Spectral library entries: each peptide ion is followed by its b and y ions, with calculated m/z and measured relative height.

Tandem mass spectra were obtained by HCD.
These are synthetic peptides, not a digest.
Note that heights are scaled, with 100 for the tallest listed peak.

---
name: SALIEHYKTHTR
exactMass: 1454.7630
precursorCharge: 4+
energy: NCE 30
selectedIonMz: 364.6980
msms:
- [471.749, 100, "y7²⁺"]
- [471.756, 100, "b8²⁺"]
- [805.432, 83, "y6"]
- [592.812, 65, "y9²⁺"]
- [642.368, 64, "y5"]
- [514.273, 57, "y4"]
- [536.270, 56, "y8²⁺"]
- [175.119, 25, "y1"]
- [159.076, 25, "b2"]
- [413.226, 21, "y3"]
- [276.167, 17, "y2"]
- [395.544, 15, "y9³⁺"]
- [403.219, 15, "y6²⁺"]
- [314.835, 12, "y7³⁺"]
- [314.840, 12, "b8³⁺"]
- [942.490, 9, "y7"]
- [942.504, 9, "b8"]
- [433.239, 9, "y10³⁺"]
- [207.116, 8, "y3²⁺"]
- [649.354, 7, "y10²⁺"]
- [257.640, 3, "y4²⁺"]
- [321.688, 3, "y5²⁺"]
- [357.849, 2, "y8³⁺"]
- [394.208, 2, "b10³⁺"]
- [272.160, 2, "b3"]

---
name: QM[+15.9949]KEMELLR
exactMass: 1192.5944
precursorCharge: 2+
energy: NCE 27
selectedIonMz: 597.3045
msms:
- [918.508, 100, "y7"]
- [790.413, 90, "y6"]
- [661.370, 88, "y5"]
- [175.119, 51, "y1"]
- [401.287, 42, "y3"]
- [459.758, 34, "y7²⁺"]
- [530.330, 33, "y4"]
- [533.275, 32, "y8²⁺"]
- [276.101, 25, "b2"]
- [288.203, 13, "y2"]

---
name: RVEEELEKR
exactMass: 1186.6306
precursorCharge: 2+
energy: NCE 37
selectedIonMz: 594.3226
msms:
- [303.214, 100, "y2"]
- [175.119, 88, "y1"]
- [885.431, 75, "b7"]
- [1013.526, 45, "b8"]
- [1031.537, 34, "y8"]
- [643.305, 23, "b5"]
- [545.341, 17, "y4"]
- [932.468, 15, "y7"]
- [514.262, 12, "b4"]
- [385.219, 11, "b3"]
- [803.426, 11, "y6"]
- [756.389, 9, "b6"]
- [516.272, 6, "y8²⁺"]
- [674.383, 6, "y5"]

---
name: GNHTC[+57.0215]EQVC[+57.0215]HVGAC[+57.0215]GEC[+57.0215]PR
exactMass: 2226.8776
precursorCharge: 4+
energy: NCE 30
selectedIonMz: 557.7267
msms:
- [618.266, 100, "y5"]
- [432.202, 93, "y3"]
- [272.172, 57, "y2"]
- [690.283, 40, "b12²⁺"]
- [906.356, 35, "y8"]
- [561.245, 35, "y4"]
- [725.801, 34, "b13²⁺"]
- [701.295, 24, "y12²⁺"]
- [651.760, 22, "y11²⁺"]
- [827.310, 20, "b7"]
- [175.119, 19, "y1"]
- [778.297, 18, "y6"]
- [612.238, 18, "b10²⁺"]
- [571.745, 16, "y10²⁺"]
- [410.178, 16, "b4"]
- [389.652, 15, "y6²⁺"]
- [570.209, 15, "b5"]
- [414.159, 13, "b7²⁺"]
- [1005.424, 13, "y9"]
- [699.252, 11, "b6"]
- [834.327, 10, "b15²⁺"]
- [216.605, 8, "y3²⁺"]
- [350.129, 7, "b6²⁺"]
- [309.131, 7, "b3"]
- [463.693, 6, "b8²⁺"]
- [1086.409, 6, "b9"]
- [460.524, 4, "b12³⁺"]
- [136.589, 4, "y2²⁺"]

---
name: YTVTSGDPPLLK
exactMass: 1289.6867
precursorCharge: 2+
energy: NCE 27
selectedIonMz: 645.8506
msms:
- [567.386, 100, "y5"]
- [927.515, 64, "y9"]
- [826.467, 39, "y8"]
- [1026.583, 37, "y10"]
- [265.118, 28, "b2"]
- [739.435, 17, "y7"]
- [465.234, 7, "b4"]
- [1127.631, 6, "y11"]
- [724.315, 5, "b7"]
- [513.795, 4, "y10²⁺"]
- [470.334, 3, "y4"]
- [464.261, 3, "y9²⁺"]
- [260.197, 3, "y2"]
- [682.413, 3, "y6"]
- [364.187, 3, "b3"]
- [147.113, 3, "y1"]
- [1031.504, 2, "b10"]
- [552.266, 1, "b5"]
- [1144.589, 1, "b11"]
- [564.319, 1, "y11²⁺"]
- [373.281, 1, "y3"]

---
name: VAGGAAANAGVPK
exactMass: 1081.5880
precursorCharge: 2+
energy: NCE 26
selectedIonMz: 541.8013
msms:
- [244.166, 100, "y2"]
- [912.490, 91, "y11"]
- [171.113, 85, "b2"]
- [727.410, 51, "y8"]
- [656.373, 39, "y7"]
- [983.527, 21, "y12"]
- [356.193, 20, "b5"]
- [492.267, 18, "y12²⁺"]
- [585.336, 17, "y6"]
- [228.134, 15, "b3"]
- [798.447, 14, "y9"]
- [285.156, 13, "b4"]
- [456.749, 13, "y11²⁺"]
- [855.468, 13, "y10"]
- [427.230, 11, "b6"]
- [839.437, 11, "b11"]
- [740.369, 7, "b10"]
- [471.293, 7, "y5"]
- [400.255, 6, "y4"]
- [498.267, 5, "b7"]
- [343.234, 5, "y3"]
- [428.238, 4, "y10²⁺"]
- [399.727, 4, "y9²⁺"]
- [364.208, 3, "y8²⁺"]
- [147.113, 3, "y1"]
- [612.310, 2, "b8"]
- [683.347, 2, "b9"]
- [936.490, 1, "b12"]

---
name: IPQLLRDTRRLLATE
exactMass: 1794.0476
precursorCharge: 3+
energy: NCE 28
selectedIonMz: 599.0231
msms:
- [480.285, 100, "y8²⁺"]
- [836.499, 23, "b7"]
- [841.489, 2, "y14²⁺"]
- [148.060, 1, "y1"]
- [792.963, 1, "y13²⁺"]
- [537.799, 1, "y9²⁺"]
- [249.108, 1, "y2"]
- [547.327, 1, "b9²⁺"]
- [211.144, 1, "b2"]
- [625.378, 1, "b10²⁺"]
- [728.933, 1, "y12²⁺"]
- [672.391, 1, "y11²⁺"]
- [429.761, 1, "y7²⁺"]
- [320.145, 1, "y3"]
- [339.203, 1, "b3"]
- [546.313, 1, "y5"]
- [452.287, 1, "b4"]

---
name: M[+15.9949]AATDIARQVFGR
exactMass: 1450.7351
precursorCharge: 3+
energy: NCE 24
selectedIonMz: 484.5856
msms:
- [617.339, 100, "y11²⁺"]
- [581.820, 54, "y10²⁺"]
- [652.857, 38, "y12²⁺"]
- [473.783, 24, "y8²⁺"]
- [219.080, 20, "b2"]
- [531.296, 16, "y9²⁺"]
- [290.117, 7, "b3"]
- [417.241, 6, "y7²⁺"]
- [379.209, 4, "y3"]
- [606.336, 2, "y5"]
- [478.277, 2, "y4"]
- [381.722, 2, "y6²⁺"]
- [175.119, 1, "y1"]
- [506.192, 1, "b5"]
- [232.140, 1, "y2"]
- [391.165, 1, "b4"]
- [487.740, 1, "b9²⁺"]

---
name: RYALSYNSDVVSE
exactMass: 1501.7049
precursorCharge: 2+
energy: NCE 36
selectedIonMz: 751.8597
msms:
- [1070.490, 100, "b9"]
- [235.092, 34, "y2"]
- [148.060, 17, "y1"]
- [1169.559, 15, "b10"]
- [591.325, 13, "b5"]
- [754.388, 13, "b6"]
- [504.293, 11, "b4"]
- [868.431, 6, "b7"]
- [1268.627, 4, "b11"]
- [391.209, 3, "b3"]
- [478.235, 2, "b8²⁺"]
- [955.463, 2, "b8"]
- [334.161, 2, "y3"]
- [320.172, 1, "b2"]
- [434.719, 1, "b7²⁺"]
- [535.749, 1, "b9²⁺"]

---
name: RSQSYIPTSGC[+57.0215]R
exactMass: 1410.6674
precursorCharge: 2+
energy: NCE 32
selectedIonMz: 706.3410
msms:
- [735.378, 100, "b6"]
- [677.304, 68, "y6"]
- [1255.574, 49, "y11"]
- [175.119, 45, "y1"]
- [622.294, 22, "b5"]
- [1237.563, 21, "b11"]
- [1040.483, 19, "y9"]
- [933.479, 16, "b8"]
- [1168.542, 16, "y10"]
- [790.388, 15, "y7"]
- [953.451, 13, "y8"]
- [1077.532, 11, "b10"]
- [1020.511, 10, "b9"]
- [244.140, 7, "b2"]
- [335.150, 6, "y2"]
- [392.171, 6, "y3"]

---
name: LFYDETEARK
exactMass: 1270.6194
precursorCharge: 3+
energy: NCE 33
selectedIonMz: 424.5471
msms:
- [848.411, 100, "y7"]
- [147.113, 70, "y1"]
- [733.384, 59, "y6"]
- [604.341, 56, "y5"]
- [506.241, 53, "y8²⁺"]
- [374.251, 49, "y3"]
- [503.294, 43, "y4"]
- [261.160, 34, "b2"]
- [424.223, 30, "b3"]
- [579.775, 20, "y9²⁺"]
- [1011.474, 13, "y8"]
- [424.709, 12, "y7²⁺"]
- [367.196, 10, "y6²⁺"]

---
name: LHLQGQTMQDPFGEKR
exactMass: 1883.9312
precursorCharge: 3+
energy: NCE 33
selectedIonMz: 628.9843
msms:
- [733.399, 100, "y6"]
- [367.203, 62, "y6²⁺"]
- [251.150, 58, "b2"]
- [489.278, 23, "y4"]
- [364.234, 22, "b3"]
- [303.214, 20, "y2"]
- [636.346, 20, "y5"]
- [848.426, 19, "y7"]
- [778.421, 19, "b7"]
- [175.119, 17, "y1"]
- [677.373, 15, "b6"]
- [976.485, 15, "y8"]
- [492.293, 10, "b4"]
- [817.901, 9, "y14²⁺"]
- [389.714, 8, "b7²⁺"]
- [1152.547, 6, "b10"]
- [909.461, 6, "b8"]
- [424.717, 5, "y7²⁺"]
- [697.330, 5, "y12²⁺"]
- [549.314, 5, "b5"]
- [1107.525, 5, "y9"]
- [554.266, 3, "y9²⁺"]
- [1208.573, 3, "y10"]
- [1393.653, 3, "y12"]
- [318.677, 3, "y5²⁺"]
- [604.790, 2, "y10²⁺"]
- [432.257, 2, "y3"]
- [488.746, 2, "y8²⁺"]
- [1037.520, 2, "b9"]
- [339.190, 2, "b6²⁺"]
- [275.161, 1, "b5²⁺"]
- [576.777, 1, "b10²⁺"]
- [886.431, 1, "y15²⁺"]
- [455.234, 1, "b8²⁺"]
- [519.263, 1, "b9²⁺"]
- [668.819, 1, "y11²⁺"]
- [1336.631, 1, "y11"]
- [791.870, 1, "b14²⁺"]

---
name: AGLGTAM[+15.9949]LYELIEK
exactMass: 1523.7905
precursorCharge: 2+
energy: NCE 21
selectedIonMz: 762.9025
msms:
- [698.873, 100, "y12²⁺"]
- [642.331, 80, "y11²⁺"]
- [276.155, 76, "y2"]
- [1125.586, 62, "y9"]
- [794.429, 58, "y6"]
- [1054.549, 54, "y8"]
- [389.239, 43, "y3"]
- [1283.655, 41, "y11"]
- [631.366, 37, "y5"]
- [400.219, 36, "b5"]
- [242.150, 35, "b3"]
- [502.324, 34, "y4"]
- [727.384, 34, "y13²⁺"]
- [907.513, 33, "y7"]
- [299.171, 30, "b4"]
- [147.113, 27, "y1"]
- [1226.634, 26, "y10"]
- [471.256, 26, "b6"]
- [1249.650, 19, "b12"]
- [618.292, 19, "b7"]
- [1023.482, 14, "b10"]
- [1136.566, 14, "b11"]
- [894.439, 12, "b9"]
- [613.820, 11, "y10²⁺"]
- [1378.692, 10, "b13"]
- [563.297, 7, "y9²⁺"]
- [527.778, 4, "y8²⁺"]
- [129.066, 2, "b2"]
- [1396.739, 1, "y12"]